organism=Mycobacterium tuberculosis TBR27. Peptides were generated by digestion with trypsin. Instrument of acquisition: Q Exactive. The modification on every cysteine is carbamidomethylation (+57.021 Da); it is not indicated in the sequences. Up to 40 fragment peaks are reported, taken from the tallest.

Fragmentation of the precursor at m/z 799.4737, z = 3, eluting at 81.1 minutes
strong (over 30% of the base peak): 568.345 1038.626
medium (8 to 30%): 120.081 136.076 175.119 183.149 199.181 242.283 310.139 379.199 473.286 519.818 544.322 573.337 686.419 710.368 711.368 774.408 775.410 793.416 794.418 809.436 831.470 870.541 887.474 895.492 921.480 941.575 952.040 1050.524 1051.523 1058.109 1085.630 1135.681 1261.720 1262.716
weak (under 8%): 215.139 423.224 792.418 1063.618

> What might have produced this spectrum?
{"LLGPLLQGRDPTPPAALLGLVER": "very high, 99%"}

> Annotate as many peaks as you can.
{"y11^2+": 568.345, "y10": 1038.626, "a2": 199.181, "y1": 175.119, "y5": 573.337, "y6": 686.419, "y11": 1135.681, "y18^2+": 952.040, "y17^2+": 895.492, "y10^2+": 519.818, "b12 M+1": 1262.716, "b12": 1261.720, "y16^2+": 831.470, "y8": 870.541, "y9": 941.575, "b10": 1063.618}